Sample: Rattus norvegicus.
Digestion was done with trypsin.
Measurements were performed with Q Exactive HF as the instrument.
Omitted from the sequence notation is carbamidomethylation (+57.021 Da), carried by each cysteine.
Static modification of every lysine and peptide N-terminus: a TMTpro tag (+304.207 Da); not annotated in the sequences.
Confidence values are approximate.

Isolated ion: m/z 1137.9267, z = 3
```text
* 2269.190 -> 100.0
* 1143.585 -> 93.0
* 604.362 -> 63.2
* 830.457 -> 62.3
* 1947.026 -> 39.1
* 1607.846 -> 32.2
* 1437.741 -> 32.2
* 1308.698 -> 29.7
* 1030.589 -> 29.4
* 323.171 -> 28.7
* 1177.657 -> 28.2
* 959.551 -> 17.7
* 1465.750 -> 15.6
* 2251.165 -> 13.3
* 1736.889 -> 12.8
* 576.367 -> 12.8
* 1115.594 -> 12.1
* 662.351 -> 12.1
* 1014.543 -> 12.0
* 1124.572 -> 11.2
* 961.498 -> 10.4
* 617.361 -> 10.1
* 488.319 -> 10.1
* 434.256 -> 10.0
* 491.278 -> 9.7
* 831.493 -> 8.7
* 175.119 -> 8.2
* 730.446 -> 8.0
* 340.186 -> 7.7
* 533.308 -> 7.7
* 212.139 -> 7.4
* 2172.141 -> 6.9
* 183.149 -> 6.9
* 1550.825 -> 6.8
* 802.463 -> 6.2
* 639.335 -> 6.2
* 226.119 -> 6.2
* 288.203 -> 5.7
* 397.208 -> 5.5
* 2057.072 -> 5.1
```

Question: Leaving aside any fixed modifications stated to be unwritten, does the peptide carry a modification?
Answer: No reportable modification.

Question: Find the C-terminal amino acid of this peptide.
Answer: Residue: arginine (R).

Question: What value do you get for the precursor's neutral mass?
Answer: 3410.758 Da, from (m/z − 1.00728) × 3.

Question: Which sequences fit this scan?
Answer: {"EGLPEPSEPPQPLEGLEMFAQTIETVLR": 0.99}

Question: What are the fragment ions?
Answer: {"y1 +R": 175.119, "y2 +L": 288.203, "y4 +TV": 488.319, "y5 +E": 617.361, "y6 +I": 730.446, "y7 +T": 831.493, "y8 +Q": 959.551, "y9 +A": 1030.589, "y10 +F": 1177.657, "y11 +M": 1308.698, "y12 +E": 1437.741, "y13 +L": 1550.825, "y14 +G": 1607.846, "y15 +E": 1736.889, "y17 +PL": 1947.026, "y19 +PQ": 2172.141, "y20 +P": 2269.190, "b1 +E": 434.256, "b2 +G": 491.278, "b3 +L": 604.362, "b5 +PE": 830.457, "b7 +PS": 1014.543, "b8 +E": 1143.585, "b11 +PPQ": 1465.750, "y18-H2O": 2057.072, "y20-H2O": 2251.165, "a3": 576.367, "a5": 802.463, "a8": 1115.594, "internal PQ": 226.119, "internal PPQ": 323.171, "internal LPE": 340.186, "internal GLPE": 397.208, "internal PPQPL": 533.308, "internal PLEGLE": 639.335, "internal PPQPLE": 662.351}

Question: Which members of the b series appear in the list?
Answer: b1, b2, b3, b5, b7, b8 and b11.

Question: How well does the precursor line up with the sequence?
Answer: Calculated m/z 1137.9274 implies an error of -0.6 ppm.

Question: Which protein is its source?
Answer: Autophagy related 2A (Atg2a, A0A8I6A310), residues 138 to 165.